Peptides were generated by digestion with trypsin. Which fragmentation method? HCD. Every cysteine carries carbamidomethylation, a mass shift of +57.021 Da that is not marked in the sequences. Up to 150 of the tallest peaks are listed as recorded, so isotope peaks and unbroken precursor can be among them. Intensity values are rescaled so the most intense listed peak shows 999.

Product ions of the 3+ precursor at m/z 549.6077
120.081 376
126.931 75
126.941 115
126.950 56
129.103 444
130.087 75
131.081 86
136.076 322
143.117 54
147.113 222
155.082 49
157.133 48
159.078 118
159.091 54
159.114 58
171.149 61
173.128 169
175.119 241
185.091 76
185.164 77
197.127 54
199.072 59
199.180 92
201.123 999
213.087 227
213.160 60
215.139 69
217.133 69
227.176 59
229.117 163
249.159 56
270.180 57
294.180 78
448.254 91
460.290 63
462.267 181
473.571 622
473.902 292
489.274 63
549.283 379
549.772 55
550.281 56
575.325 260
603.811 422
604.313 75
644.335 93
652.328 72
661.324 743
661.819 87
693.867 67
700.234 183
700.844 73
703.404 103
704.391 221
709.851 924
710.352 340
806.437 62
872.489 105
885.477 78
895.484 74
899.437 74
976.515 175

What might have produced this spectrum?
DLPDTECLKDTIAR 99%

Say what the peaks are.
y_1 175.119, y_4 460.290, y_5 575.325, y_6 703.404, y_8 976.515, y_10++ 603.811, y_11++ 661.324, y_12++ 709.851, y_12+++ 473.571, b_2 229.117, y_11-H2O++ 652.328, y_12-H2O++ 700.844, a_2 201.123, int. PD-CO 185.091, int. TI-H2O 197.127, int. PD 213.087, int. TI 215.139, y_12+++ iso1 473.902, y_10++ iso1 604.313, y_12++ iso1 710.352